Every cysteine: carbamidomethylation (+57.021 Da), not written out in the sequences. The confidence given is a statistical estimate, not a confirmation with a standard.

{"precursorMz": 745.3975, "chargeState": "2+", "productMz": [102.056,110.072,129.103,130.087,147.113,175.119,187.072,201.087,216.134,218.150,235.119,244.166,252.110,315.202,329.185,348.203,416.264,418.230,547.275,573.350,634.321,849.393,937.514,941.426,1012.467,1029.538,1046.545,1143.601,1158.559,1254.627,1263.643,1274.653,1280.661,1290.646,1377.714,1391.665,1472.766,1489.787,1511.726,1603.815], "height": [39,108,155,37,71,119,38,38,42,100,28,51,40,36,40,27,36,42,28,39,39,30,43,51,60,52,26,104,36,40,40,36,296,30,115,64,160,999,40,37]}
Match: SKVEMLNDELRR
Probability correct: 90%
Mass error: +5.8 ppm; Bond coverage: 5 of 11; Protein's organism: Trypanosoma brucei; Order taken from the database: S1-K2, M5-D8, E9-R11
Fragment assignments: 102.056 (imm E), 175.119 (y1), 216.134 (b2), 315.202 (b3), 573.350 (y4), 1046.545 (y8), 1158.559 (y9-NH3), 1274.653 (y10), 1489.787 (parent)

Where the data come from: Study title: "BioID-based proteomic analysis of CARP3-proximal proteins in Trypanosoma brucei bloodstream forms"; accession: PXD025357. Sample species: Trypanosoma brucei. Sample details: material: cells; time: bloodstream form. Proteins were proteolysed with trypsin. Source instrument: Q Exactive. Processing: isotope clusters collapsed and converted to charge 1; other peaks left as measured.